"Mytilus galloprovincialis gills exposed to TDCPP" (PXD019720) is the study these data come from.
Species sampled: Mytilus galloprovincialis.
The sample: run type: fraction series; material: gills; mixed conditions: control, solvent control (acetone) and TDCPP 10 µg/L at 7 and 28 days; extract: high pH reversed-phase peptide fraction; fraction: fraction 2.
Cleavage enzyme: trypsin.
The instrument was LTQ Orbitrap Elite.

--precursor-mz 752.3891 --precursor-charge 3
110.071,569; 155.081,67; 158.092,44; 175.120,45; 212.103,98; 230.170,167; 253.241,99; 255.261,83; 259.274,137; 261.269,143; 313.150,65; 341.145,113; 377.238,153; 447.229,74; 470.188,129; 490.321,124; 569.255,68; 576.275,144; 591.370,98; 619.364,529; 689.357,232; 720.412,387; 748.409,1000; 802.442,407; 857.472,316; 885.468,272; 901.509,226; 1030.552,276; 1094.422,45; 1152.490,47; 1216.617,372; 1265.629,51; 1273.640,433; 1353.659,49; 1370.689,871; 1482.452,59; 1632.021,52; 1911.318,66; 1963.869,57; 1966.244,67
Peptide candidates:
1) (+229.16)-FLEEHPGGEEVLLEQSGR - very strong
Calculated monoisotopic mass: 2254.1433 Da; Explained intensity: 88%; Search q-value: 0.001; Taxon: Mytilus galloprovincialis; Order not fixed by the main ion series: G8-E9, Q15-G17
Peak labels: 175.120: y1, 447.229: y4, 576.275: y5, 689.357: y6, 802.442: y7, 901.509: y8, 1030.552: y9, 1216.617: y11, 1273.640: y12, 1370.689: y13, 377.238: b1, 490.321: b2, 619.364: b3, 748.409: b4, 885.468: b5, 158.092: y1-NH3, 1353.659: y13-NH3, 591.370: a3, 720.412: a4, 857.472: a5, 155.081: internal PG, 212.103: internal PGG, 341.145: internal PGGE, 470.188: internal PGGEE, 569.255: internal PGGEEV, 110.071: imm(H), 230.170: cleaved tag